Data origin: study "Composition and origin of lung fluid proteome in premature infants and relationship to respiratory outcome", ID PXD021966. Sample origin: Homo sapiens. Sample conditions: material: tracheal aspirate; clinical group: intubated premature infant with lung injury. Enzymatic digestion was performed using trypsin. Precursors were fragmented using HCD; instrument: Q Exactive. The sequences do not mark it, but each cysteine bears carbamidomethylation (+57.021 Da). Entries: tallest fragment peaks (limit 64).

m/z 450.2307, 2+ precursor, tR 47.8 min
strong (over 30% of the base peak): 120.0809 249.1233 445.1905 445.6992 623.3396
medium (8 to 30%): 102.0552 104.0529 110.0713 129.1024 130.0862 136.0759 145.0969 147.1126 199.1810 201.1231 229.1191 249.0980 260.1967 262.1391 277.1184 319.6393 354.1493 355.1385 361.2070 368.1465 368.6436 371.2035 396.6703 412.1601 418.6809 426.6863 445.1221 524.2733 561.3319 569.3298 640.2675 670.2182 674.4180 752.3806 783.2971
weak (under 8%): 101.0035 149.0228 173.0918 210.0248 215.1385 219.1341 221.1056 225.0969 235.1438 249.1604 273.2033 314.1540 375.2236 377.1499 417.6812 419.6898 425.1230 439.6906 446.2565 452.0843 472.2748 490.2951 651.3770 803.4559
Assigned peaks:
y1	147.1126
y2	262.1391
y3	361.2070
y4	524.2733
y5	623.3396
y6	752.3806
b2	277.1184
y1-H2O	129.1024
y1-NH3	130.0862
a2	249.1233
Imm-E	102.0552
Imm-F	120.0809
Imm-Y	136.0759
Assignment: FEVYVDK [near certain]
Mods: none
Formula: C43H62N8O13
Calculated monoisotopic mass: 898.4436 Da
Error: +3.6 ppm
Matched intensity: 40%
Observed mass: 898.447 Da
Stretches of unproven order: none